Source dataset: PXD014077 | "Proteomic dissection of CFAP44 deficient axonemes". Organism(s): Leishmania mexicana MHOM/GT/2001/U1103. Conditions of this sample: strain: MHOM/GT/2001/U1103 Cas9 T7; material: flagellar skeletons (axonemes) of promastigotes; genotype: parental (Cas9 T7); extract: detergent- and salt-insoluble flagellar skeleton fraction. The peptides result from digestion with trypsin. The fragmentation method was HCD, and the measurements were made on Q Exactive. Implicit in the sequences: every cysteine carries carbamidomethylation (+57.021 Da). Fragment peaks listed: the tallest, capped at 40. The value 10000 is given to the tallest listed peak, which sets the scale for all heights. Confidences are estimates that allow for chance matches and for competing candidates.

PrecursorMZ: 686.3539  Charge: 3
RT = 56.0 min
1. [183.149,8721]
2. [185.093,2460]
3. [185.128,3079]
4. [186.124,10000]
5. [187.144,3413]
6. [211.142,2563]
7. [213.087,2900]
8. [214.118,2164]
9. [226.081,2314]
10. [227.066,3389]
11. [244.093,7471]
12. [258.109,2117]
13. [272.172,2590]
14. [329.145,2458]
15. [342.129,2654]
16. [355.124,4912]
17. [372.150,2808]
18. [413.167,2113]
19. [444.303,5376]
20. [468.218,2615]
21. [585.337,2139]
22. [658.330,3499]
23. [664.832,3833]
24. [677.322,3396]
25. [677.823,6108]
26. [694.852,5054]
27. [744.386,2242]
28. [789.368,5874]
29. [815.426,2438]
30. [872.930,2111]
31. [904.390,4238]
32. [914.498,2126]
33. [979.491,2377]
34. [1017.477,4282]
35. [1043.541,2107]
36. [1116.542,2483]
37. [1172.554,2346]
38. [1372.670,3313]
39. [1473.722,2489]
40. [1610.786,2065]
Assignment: ALQDQIAEQEAVMADLRR (prob. 0.90)
Mods: none
Mass error: +1.3 ppm
Matched intensity: 16%
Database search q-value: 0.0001
Neutral mass: 2056.040 Da
Stretches of unproven order: A1-L2, Q5-I6, A7-D15, L16-R18
Ions assigned: 185.128 [b2]; 444.303 [y3]; 694.852 [y12++]; 744.386 [y6-NH3]; 815.426 [y14++]; 872.930 [y15++]; 979.491 [b9-H2O]